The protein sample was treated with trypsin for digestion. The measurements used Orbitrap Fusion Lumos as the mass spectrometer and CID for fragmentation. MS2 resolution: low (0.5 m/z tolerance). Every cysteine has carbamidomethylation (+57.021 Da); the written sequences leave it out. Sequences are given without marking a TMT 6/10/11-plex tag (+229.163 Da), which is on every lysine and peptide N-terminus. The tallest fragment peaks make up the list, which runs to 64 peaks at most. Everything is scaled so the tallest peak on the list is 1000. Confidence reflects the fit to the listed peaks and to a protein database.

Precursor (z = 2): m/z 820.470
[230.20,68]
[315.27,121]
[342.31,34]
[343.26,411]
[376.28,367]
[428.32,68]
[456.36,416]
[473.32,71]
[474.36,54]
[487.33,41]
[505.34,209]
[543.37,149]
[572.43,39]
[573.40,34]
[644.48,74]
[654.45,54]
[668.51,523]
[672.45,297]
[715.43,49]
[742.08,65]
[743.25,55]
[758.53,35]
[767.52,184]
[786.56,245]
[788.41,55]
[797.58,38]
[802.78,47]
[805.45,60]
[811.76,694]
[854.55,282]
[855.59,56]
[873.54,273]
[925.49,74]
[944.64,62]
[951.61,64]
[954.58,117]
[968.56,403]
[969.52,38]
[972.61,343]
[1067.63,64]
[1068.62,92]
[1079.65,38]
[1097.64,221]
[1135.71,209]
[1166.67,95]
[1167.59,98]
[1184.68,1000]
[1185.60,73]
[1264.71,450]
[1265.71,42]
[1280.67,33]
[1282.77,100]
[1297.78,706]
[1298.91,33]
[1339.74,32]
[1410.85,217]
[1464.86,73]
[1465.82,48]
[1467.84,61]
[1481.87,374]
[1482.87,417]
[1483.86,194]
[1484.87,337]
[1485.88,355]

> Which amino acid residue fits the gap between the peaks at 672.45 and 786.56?
gap=114.11; residue=asparagine (N); residue mass=114.04

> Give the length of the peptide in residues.
10 residues long.

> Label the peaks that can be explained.
y1+	376.28
y2+	505.34
y3+	668.51
y4+	767.52
y5+	854.55
y6+	968.56
y7+	1097.64
y8+	1184.68
y9+	1297.78
b1+	343.26
b2+	456.36
b3+	543.37
b4+	672.45
b5+	786.56
b6+	873.54
b7+	972.61
b8+	1135.71
b9+	1264.71
y2-H2O+	487.33
y6-NH3+	951.61
y7-H2O+	1079.65
y8-H2O+	1166.67
y8-NH3+	1167.59
y9-NH3+	1280.67
b4-H2O+	654.45
b7-H2O+	954.58
a1+	315.27
a4+	644.48
a5+	758.53
a7+	944.64
precursor-H2O++	811.76
y6+ M+1	969.52
y8+ M+1	1185.60
b9+ M+1	1265.71
y9+ M+1	1298.91

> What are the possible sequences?
LISENSVYEK
Estimated confidence: 99%
Next best: none in contention

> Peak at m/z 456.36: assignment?
That peak, m/z 456.36, is b2+: the first 2 residues (LI), charge 1+.

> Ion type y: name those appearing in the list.
y1, y2, y3, y4, y5, y6, y7, y8 and y9.

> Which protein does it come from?
Chromatin assembly factor 1 subunit A (CHAF1A, Q13111), residues 801 to 810.